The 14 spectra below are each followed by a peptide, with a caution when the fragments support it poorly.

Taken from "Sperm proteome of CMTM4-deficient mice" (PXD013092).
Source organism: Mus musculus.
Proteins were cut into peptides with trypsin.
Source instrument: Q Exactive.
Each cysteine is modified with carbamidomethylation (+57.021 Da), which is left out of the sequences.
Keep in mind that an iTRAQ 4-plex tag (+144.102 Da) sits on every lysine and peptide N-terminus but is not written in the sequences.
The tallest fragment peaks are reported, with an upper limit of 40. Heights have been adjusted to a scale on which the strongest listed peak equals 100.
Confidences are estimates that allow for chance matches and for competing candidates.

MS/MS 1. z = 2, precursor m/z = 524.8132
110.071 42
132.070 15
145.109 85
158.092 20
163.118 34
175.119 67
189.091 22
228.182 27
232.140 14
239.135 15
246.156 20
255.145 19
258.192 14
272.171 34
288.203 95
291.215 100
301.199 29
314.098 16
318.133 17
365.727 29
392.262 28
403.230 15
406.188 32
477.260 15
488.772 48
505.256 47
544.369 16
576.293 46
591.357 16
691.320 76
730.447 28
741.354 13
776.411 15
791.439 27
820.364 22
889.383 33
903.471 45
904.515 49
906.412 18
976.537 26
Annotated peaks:
m/z 291.215: y1 +K
m/z 392.262: y2 +T
m/z 591.357: y4 +AQ
m/z 791.439: y6 +AE
m/z 258.192: b1 +L
m/z 145.109: tag ion
Suggested sequence: LAEAQTK
Certainty: probable
Runners-up: nothing close
Monoisotopic mass: 1047.6168 Da; Matched intensity: 20%; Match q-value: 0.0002; Precursor neutral mass: 1047.612 Da

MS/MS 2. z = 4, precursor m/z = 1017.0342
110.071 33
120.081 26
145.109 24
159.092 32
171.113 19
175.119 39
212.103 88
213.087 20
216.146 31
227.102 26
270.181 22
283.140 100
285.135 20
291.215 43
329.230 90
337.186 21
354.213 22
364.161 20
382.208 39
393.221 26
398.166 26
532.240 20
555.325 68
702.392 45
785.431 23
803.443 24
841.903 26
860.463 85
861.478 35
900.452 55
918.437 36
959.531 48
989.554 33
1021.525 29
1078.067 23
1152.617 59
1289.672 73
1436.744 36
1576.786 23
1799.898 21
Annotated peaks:
m/z 175.119: y1 +R
m/z 393.221: y3 +AF
m/z 989.554: y8
m/z 1152.617: y9 +Y
m/z 1289.672: y10 +H
m/z 1436.744: y11 +F
m/z 1799.898: y14 +PEH
m/z 900.452: y14++
m/z 216.146: b1 +A
m/z 329.230: b2 +L
m/z 555.325: b4 +PE
m/z 702.392: b5 +F
m/z 803.443: b6 +T
m/z 860.463: b7 +G
m/z 959.531: b8 +V
m/z 785.431: b6-H2O
m/z 171.113: internal AV
m/z 212.103: internal PN
m/z 213.087: internal DP
m/z 227.102: internal PE
m/z 270.181: internal AVV
m/z 283.140: internal PNA
m/z 285.135: internal HF
m/z 364.161: internal PEH
m/z 382.208: internal PNAV
m/z 398.166: internal DPNA
m/z 532.240: internal PEFTG
m/z 110.071: imm H
m/z 120.081: imm F
m/z 145.109: tag ion
Suggested sequence: ALPEFTGVQTQDPNAVVIGLAPEHFHYQLLNQAFR
Certainty: probable
Runners-up: nothing close
Monoisotopic mass: 4064.1030 Da; Matched intensity: 81%; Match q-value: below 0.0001; Precursor neutral mass: 4064.108 Da

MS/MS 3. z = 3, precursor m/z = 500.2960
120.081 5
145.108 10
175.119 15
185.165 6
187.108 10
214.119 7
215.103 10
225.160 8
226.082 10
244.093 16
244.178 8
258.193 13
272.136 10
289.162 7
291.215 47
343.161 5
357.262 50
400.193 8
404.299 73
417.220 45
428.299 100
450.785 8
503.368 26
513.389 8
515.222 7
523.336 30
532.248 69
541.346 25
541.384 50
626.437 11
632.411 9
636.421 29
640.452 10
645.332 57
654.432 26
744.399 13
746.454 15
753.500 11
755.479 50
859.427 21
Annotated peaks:
m/z 175.119: y1 +R
m/z 289.162: y2 +N
m/z 417.220: y3 +Q
m/z 532.248: y4 +D
m/z 645.332: y5 +I
m/z 744.399: y6 +V
m/z 859.427: y7 +D
m/z 258.193: b1 +L
m/z 357.262: b2 +V
m/z 428.299: b3 +A
m/z 541.384: b4 +I
m/z 640.452: b5 +V
m/z 755.479: b6 +D
m/z 272.136: y2-NH3
m/z 400.193: y3-NH3
m/z 515.222: y4-NH3
m/z 513.389: a4
m/z 187.108: internal VD-CO
m/z 215.103: internal VD
m/z 244.093: internal DQ
m/z 145.108: tag ion
Suggested sequence: LVAIVDVIDQNR
Certainty: confident
Runners-up: nothing close
Monoisotopic mass: 1497.8637 Da; Matched intensity: 62%; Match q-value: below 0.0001; Precursor neutral mass: 1497.866 Da

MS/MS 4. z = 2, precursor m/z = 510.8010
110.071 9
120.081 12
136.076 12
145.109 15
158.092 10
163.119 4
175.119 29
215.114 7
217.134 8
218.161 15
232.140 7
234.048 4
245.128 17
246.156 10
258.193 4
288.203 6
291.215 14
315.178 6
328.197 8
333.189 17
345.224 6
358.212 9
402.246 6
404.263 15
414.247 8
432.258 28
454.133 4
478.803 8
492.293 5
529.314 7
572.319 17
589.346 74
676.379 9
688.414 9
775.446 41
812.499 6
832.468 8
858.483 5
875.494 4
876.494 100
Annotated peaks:
m/z 175.119: y1 +R
m/z 232.140: y2 +G
m/z 345.224: y3 +L
m/z 492.293: y4 +F
m/z 589.346: y5 +P
m/z 688.414: y6 +V
m/z 775.446: y7 +S
m/z 246.156: b1 +T
m/z 333.189: b2 +S
m/z 432.258: b3 +V
m/z 529.314: b4 +P
m/z 676.379: b5 +F
m/z 158.092: y1-NH3
m/z 215.114: y2-NH3
m/z 328.197: y3-NH3
m/z 572.319: y5-NH3
m/z 315.178: b2-H2O
m/z 414.247: b3-H2O
m/z 218.161: a1
m/z 404.263: a3
m/z 217.134: internal PF-CO
m/z 245.128: internal PF
m/z 358.212: internal PFL
m/z 120.081: imm F
m/z 145.109: tag ion
Suggested sequence: TSVPFLGR
Certainty: confident
Runners-up: nothing close
Monoisotopic mass: 1019.5886 Da; Matched intensity: 67%; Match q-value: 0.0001; Precursor neutral mass: 1019.587 Da

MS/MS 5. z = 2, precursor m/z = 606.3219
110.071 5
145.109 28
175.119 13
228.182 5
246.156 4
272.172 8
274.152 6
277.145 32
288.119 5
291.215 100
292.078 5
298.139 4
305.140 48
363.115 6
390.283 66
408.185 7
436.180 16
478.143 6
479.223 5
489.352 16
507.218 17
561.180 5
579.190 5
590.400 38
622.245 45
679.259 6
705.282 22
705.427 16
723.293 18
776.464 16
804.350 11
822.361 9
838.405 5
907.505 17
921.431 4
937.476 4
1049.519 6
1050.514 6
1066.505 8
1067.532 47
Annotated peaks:
m/z 291.215: y1 +K
m/z 390.283: y2 +V
m/z 489.352: y3 +V
m/z 590.400: y4 +T
m/z 705.427: y5 +D
m/z 776.464: y6 +A
m/z 907.505: y7 +M
m/z 305.140: b1 +C
m/z 436.180: b2 +M
m/z 507.218: b3 +A
m/z 622.245: b4 +D
m/z 723.293: b5 +T
m/z 822.361: b6 +V
m/z 921.431: b7 +V
m/z 705.282: b5-H2O
m/z 804.350: b6-H2O
m/z 277.145: a1
m/z 408.185: a2
m/z 479.223: a3
m/z 288.119: internal ADT
m/z 145.109: tag ion
Suggested sequence: CMADTVVK
Certainty: confident
Runners-up: nothing close
Monoisotopic mass: 1210.6294 Da; Matched intensity: 78%; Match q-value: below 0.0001; Precursor neutral mass: 1210.629 Da

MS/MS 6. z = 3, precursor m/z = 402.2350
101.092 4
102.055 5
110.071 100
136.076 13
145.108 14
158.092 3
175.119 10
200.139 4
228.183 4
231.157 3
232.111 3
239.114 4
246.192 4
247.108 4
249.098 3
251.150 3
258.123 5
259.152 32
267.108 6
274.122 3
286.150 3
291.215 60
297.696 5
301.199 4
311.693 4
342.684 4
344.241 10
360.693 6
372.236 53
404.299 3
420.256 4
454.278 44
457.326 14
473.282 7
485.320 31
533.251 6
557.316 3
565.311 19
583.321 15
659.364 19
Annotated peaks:
m/z 291.215: y1 +K
m/z 454.278: y2 +Y
m/z 583.321: y3 +E
m/z 360.693: y4++ +H
m/z 259.152: b1 +N
m/z 372.236: b2 +L
m/z 485.320: b3 +L
m/z 311.693: b4++ +H
m/z 565.311: y3-H2O
m/z 231.157: a1
m/z 344.241: a2
m/z 457.326: a3
m/z 239.114: internal HE-CO
m/z 249.098: internal HE-H2O
m/z 251.150: internal LH
m/z 267.108: internal HE
m/z 102.055: imm E
m/z 110.071: imm H
m/z 136.076: imm Y
m/z 145.108: tag ion
Suggested sequence: NLLHEYK
Certainty: confident
Runners-up: nothing close
Monoisotopic mass: 1203.6855 Da; Matched intensity: 81%; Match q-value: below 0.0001; Precursor neutral mass: 1203.683 Da

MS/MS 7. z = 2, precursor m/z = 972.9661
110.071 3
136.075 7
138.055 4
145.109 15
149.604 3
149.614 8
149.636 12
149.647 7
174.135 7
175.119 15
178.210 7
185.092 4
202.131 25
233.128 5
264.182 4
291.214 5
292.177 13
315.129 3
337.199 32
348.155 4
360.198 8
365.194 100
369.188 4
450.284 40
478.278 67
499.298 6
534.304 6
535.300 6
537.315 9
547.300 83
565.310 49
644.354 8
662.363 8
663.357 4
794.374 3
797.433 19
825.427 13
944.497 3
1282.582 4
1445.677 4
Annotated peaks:
m/z 175.119: y1 +R
m/z 360.198: y3 +GQ
m/z 794.374: y7
m/z 1282.582: y11
m/z 292.177: b1 +F
m/z 534.304: b3 +LE
m/z 264.182: a1
m/z 136.075: imm Y
m/z 145.109: tag ion
Suggested sequence: FLEETNCLYAAEGQR
Certainty: probable
Runners-up: nothing close
Monoisotopic mass: 1943.9169 Da; Matched intensity: 12%; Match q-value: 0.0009; Precursor neutral mass: 1943.918 Da

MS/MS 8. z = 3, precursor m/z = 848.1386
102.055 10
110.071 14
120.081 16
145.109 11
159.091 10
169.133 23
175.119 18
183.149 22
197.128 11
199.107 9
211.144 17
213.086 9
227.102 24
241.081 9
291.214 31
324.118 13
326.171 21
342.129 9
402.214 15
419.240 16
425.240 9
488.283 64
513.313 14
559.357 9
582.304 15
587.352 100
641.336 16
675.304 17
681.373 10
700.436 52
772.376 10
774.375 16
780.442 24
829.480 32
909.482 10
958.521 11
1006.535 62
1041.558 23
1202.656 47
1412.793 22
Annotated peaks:
m/z 175.119: y1 +R
m/z 419.240: y3 +PF
m/z 582.304: y4 +Y
m/z 681.373: y5 +V
m/z 780.442: y6 +V
m/z 909.482: y7 +E
m/z 1006.535: y8 +P
m/z 1202.656: y10 +PV
m/z 1412.793: y12 +PL
m/z 488.283: b3 +TLE
m/z 587.352: b4 +V
m/z 700.436: b5 +I
m/z 829.480: b6 +E
m/z 958.521: b7 +E
m/z 402.214: y3-NH3
m/z 1041.558: b8-H2O
m/z 559.357: a4
m/z 169.133: internal PV-CO
m/z 183.149: internal PL-CO
m/z 197.128: internal PV
m/z 199.107: internal PE-CO
m/z 211.144: internal PL
m/z 227.102: internal PE
m/z 326.171: internal VPE
m/z 425.240: internal VPEV
m/z 102.055: imm E
m/z 120.081: imm F
m/z 145.109: tag ion
Suggested sequence: TLEVIEETAPLPVPEVVYPFR
Certainty: confident
Runners-up: nothing close
Monoisotopic mass: 2541.3852 Da; Matched intensity: 81%; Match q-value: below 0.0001; Precursor neutral mass: 2541.394 Da

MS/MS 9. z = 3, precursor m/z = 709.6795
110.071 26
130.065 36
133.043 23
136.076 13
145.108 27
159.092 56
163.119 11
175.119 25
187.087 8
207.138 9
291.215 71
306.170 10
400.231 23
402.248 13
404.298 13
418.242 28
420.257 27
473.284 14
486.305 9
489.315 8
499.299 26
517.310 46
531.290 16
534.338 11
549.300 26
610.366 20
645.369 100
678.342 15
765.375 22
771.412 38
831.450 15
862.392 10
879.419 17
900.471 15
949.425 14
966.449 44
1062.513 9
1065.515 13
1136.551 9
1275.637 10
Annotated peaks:
m/z 291.215: y1 +K
m/z 420.257: y2 +E
m/z 549.300: y3 +E
m/z 678.342: y4 +E
m/z 765.375: y5 +S
m/z 879.419: y6 +N
m/z 966.449: y7 +S
m/z 1065.515: y8 +V
m/z 1136.551: y9 +A
m/z 418.242: b3 +ATT
m/z 517.310: b4 +V
m/z 645.369: b5 +Q
m/z 831.450: b6 +W
m/z 1062.513: b8 +CA
m/z 402.248: y2-H2O
m/z 531.290: y3-H2O
m/z 862.392: y6-NH3
m/z 949.425: y7-NH3
m/z 400.231: b3-H2O
m/z 499.299: b4-H2O
m/z 489.315: a4
m/z 133.043: imm C(cam)
m/z 159.092: imm W
m/z 145.108: tag ion
Suggested sequence: ATTVQWCAVSNSEEEK
Certainty: confident
Runners-up: nothing close
Monoisotopic mass: 2126.0194 Da; Matched intensity: 71%; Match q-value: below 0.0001; Precursor neutral mass: 2126.017 Da

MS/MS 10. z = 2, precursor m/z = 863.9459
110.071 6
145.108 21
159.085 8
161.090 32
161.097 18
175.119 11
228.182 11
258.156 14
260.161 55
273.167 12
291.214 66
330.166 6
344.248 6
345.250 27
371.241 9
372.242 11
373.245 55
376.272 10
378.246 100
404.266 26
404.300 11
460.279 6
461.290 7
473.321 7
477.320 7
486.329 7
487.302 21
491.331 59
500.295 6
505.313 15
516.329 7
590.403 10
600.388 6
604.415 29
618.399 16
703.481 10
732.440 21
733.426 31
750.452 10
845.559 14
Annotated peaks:
m/z 175.119: y1 +R
m/z 273.167: b1 +Q
m/z 500.295: b3 +LN
m/z 145.108: tag ion
Suggested sequence: QLNAQSYGVTSSTAR
Certainty: possible
Runners-up: nothing close
Precursor neutral mass: 1725.877 Da

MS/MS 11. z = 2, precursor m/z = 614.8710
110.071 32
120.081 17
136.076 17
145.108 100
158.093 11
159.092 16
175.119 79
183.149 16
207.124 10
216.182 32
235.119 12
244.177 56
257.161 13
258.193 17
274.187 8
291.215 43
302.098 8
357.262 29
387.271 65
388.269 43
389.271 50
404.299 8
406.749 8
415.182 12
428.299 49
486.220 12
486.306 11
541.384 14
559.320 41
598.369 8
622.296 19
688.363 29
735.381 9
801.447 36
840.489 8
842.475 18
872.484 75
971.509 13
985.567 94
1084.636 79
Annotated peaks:
m/z 175.119: y1 +R
m/z 274.187: y2 +V
m/z 387.271: y3 +I
m/z 559.320: y5 +GD
m/z 688.363: y6 +E
m/z 801.447: y7 +L
m/z 872.484: y8 +A
m/z 985.567: y9 +I
m/z 244.177: b1 +V
m/z 357.262: b2 +I
m/z 428.299: b3 +A
m/z 541.384: b4 +L
m/z 842.475: b7 +EGD
m/z 158.093: y1-NH3
m/z 257.161: y2-NH3
m/z 216.182: a1
m/z 302.098: internal EGD
m/z 415.182: internal LEGD
m/z 145.108: tag ion
Suggested sequence: VIALEGDIVR
Certainty: confident
Runners-up: nothing close
Monoisotopic mass: 1227.7309 Da; Matched intensity: 63%; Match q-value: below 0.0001; Precursor neutral mass: 1227.727 Da

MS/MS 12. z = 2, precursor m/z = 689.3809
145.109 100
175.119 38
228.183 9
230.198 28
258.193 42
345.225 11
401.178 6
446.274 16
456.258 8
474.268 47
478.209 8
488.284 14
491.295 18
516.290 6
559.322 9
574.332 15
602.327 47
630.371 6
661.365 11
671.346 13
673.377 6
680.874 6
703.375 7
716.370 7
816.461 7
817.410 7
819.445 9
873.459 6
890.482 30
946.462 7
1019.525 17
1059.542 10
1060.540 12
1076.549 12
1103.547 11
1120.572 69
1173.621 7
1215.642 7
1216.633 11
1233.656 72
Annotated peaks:
m/z 175.119: y1 +R
m/z 819.445: y5
m/z 890.482: y6 +A
m/z 1019.525: y7 +E
m/z 1120.572: y8 +T
m/z 258.193: b1 +I
m/z 488.284: b3 +TE
m/z 559.322: b4 +A
m/z 602.327: b8++
m/z 401.178: y3-NH3
m/z 673.377: y4-NH3
m/z 873.459: y6-NH3
m/z 1103.547: y8-NH3
m/z 230.198: a1
m/z 680.874: precursor-NH3++
m/z 516.290: internal EKN
m/z 145.109: tag ion
Suggested sequence: ITEAEKNER
Certainty: confident
Runners-up: nothing close
Monoisotopic mass: 1376.7503 Da; Matched intensity: 58%; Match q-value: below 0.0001; Precursor neutral mass: 1376.747 Da

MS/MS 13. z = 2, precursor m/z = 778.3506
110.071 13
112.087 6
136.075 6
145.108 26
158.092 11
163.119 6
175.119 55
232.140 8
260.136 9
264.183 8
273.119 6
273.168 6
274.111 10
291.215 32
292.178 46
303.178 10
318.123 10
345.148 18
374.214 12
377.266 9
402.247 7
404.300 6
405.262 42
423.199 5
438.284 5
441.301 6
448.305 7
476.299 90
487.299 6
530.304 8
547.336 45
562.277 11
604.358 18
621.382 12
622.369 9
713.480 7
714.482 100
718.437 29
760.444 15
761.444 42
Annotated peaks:
m/z 175.119: y1 +R
m/z 530.304: y6
m/z 260.136: b1 +D
m/z 423.199: b2 +Y
m/z 158.092: y1-NH3
m/z 232.140: a1
m/z 112.087: imm R-NH3
m/z 136.075: imm Y
m/z 145.108: tag ion
Suggested sequence: DYAEACGDAAAAAR
Certainty: probable
Runners-up: nothing close
Monoisotopic mass: 1554.6855 Da; Matched intensity: 17%; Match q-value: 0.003; Precursor neutral mass: 1554.687 Da

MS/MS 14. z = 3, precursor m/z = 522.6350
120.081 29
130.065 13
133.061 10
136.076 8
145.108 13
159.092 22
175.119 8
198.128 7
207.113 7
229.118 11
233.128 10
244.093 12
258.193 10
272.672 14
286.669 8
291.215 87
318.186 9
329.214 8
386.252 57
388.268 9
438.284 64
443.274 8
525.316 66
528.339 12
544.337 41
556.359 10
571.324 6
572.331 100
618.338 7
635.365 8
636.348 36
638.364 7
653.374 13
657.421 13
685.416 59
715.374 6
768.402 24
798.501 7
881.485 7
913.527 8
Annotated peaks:
m/z 291.215: y1 +K
m/z 438.284: y2 +F
m/z 525.316: y3 +S
m/z 653.374: y4 +Q
m/z 768.402: y5 +D
m/z 881.485: y6 +L
m/z 258.193: b1 +L
m/z 386.252: b2 +Q
m/z 572.331: b3 +W
m/z 685.416: b4 +L
m/z 798.501: b5 +L
m/z 913.527: b6 +D
m/z 635.365: y4-H2O
m/z 636.348: y4-NH3
m/z 318.186: y4-H2O++
m/z 544.337: a3
m/z 657.421: a4
m/z 229.118: internal LD
m/z 244.093: internal DQ
m/z 120.081: imm F
m/z 159.092: imm W
m/z 145.108: tag ion
Suggested sequence: LQWLLDQSFK
Certainty: confident
Runners-up: nothing close
Monoisotopic mass: 1564.8857 Da; Matched intensity: 81%; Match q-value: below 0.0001; Precursor neutral mass: 1564.883 Da